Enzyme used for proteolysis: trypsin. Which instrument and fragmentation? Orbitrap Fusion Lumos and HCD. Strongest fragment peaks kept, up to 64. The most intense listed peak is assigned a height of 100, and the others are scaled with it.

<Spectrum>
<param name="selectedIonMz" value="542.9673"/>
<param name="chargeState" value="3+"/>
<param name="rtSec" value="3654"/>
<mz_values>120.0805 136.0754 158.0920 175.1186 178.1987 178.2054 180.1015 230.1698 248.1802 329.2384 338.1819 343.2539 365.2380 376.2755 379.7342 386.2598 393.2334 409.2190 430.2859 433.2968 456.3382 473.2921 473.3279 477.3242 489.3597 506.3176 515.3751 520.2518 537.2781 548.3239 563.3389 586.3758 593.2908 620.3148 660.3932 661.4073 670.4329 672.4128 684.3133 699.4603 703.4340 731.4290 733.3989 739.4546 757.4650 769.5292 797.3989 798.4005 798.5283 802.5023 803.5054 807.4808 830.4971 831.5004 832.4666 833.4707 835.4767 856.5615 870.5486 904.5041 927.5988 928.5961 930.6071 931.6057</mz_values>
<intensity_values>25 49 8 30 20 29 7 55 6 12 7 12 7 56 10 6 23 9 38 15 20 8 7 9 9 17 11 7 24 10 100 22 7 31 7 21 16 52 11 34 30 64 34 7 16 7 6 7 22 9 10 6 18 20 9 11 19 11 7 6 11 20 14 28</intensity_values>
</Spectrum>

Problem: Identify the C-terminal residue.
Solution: R, that is, arginine.

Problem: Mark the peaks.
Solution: y1 +R (175.1186) | y2 +Y (338.1819) | y3 +A (409.2190) | y4 +Q (537.2781) | y5 +M(+15.99) (684.3133) | y6 +L (797.3989) | b1 +(+229.16)-Y (393.2334) | b2 +L (506.3176) | b3 +G (563.3389) | b4 +P (660.3932) | b5 +A (731.4290) | b6 +V (830.4971) | y1-NH3 (158.0920) | y4-NH3 (520.2518) | y5-CH4SO (620.3148) | y6-CH4SO (733.3989) | y7-CH4SO (832.4666) | a1 (365.2380) | a5 (703.4340) | a6 (802.5023) | imm. Y (136.0754) | tag ion (230.1698)

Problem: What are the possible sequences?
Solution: (+229.16)-YLGPAVLM(+15.99)QAYR 0.99